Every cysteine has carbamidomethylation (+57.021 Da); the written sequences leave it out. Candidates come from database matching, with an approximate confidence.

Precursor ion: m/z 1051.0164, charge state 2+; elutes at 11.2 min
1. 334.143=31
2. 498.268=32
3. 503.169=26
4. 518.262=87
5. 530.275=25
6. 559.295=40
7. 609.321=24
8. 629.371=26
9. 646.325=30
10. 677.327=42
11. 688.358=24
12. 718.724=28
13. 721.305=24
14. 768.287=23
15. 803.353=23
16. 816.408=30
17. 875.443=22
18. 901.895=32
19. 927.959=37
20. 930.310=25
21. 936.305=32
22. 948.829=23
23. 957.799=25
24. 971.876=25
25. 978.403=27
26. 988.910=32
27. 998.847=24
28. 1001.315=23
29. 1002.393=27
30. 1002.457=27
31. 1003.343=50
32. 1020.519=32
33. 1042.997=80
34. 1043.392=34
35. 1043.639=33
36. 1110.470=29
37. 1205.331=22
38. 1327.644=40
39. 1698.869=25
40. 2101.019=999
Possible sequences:
#1 M(ox)VSALQQQQQQQQQQQR (fairly confident, 90%)
Modifications: oxidation on M1 | Elemental formula: C83H141N31O31S | Cleavages seen: 6 of 16 | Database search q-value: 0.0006 | Protein: Trinucleotide repeat-containing gene 6B protein (Tnrc6b, Q8BKI2) | Neutral mass: 2100.018 Da | Residues the ladder does not order: M1-V2, A4-L5, Q14-R17
Fragment matches: p at 2101.019 | b5 at 518.262 | y4 at 559.295 | y10 at 1327.644 | y15^2+ at 927.959 | b3 at 334.143 | b6 at 646.325

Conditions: Organism(s): Mus musculus. The protease here was trypsin. The instrument was Q Exactive HF, and the fragmentation method was CID.